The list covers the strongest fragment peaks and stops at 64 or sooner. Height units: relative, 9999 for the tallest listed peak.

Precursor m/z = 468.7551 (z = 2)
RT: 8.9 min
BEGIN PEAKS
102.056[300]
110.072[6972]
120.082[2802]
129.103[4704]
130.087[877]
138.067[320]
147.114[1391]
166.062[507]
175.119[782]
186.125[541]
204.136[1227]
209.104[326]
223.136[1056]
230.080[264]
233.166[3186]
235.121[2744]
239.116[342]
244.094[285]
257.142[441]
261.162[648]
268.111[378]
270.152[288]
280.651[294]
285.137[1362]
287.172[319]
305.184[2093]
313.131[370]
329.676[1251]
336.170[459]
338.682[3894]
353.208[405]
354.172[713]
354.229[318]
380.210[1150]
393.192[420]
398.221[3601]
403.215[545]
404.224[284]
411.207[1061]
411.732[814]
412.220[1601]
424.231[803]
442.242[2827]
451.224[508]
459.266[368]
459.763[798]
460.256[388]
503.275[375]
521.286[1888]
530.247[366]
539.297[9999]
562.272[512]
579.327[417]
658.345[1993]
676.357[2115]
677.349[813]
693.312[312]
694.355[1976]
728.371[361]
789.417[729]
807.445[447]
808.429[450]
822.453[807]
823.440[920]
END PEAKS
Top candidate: LFHPHTGK [90%]
Mods: none
Chemical formula: C44H65N13O10
Mass error: -2.2 ppm
Bond coverage: 7 of 7
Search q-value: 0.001
Residues the ladder does not order: none
Explained peaks:
| m/z | ion |
|---|---|
| 110.07 | imm(H) |
| 120.08 | imm(F) |
| 129.10 | y1-H2O |
| 130.09 | y1-NH3 |
| 147.11 | y1 |
| 186.13 | y2-H2O |
| 204.14 | y2 |
| 233.17 | a2 |
| 235.12 | int HP |
| 239.12 | int HT |
| 257.14 | int FH-CO |
| 261.16 | b2 |
| 270.15 | y5 2+ |
| 285.14 | int FH |
| 287.17 | y3-H2O |
| 305.18 | y3 |
| 329.68 | y6-H2O 2+ |
| 336.17 | int PHT |
| 338.68 | y6 2+ |
| 380.21 | b3-H2O |
| 393.19 | int PHTG |
| 398.22 | b3 |
| 403.22 | y7-H2O 2+ |
| 412.22 | y7 2+ |
| 424.23 | y4-H2O |
| 442.24 | y4 |
| 521.29 | y5-H2O |
| 539.30 | y5 |
| 658.35 | y6-H2O |
| 676.36 | y6 |

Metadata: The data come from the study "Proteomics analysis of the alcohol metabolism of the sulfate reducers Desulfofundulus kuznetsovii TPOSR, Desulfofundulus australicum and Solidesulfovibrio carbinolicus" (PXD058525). Proteins were digested with trypsin. The peptide ions were fragmented by HCD; the mass spectrometer was Orbitrap Exploris 480.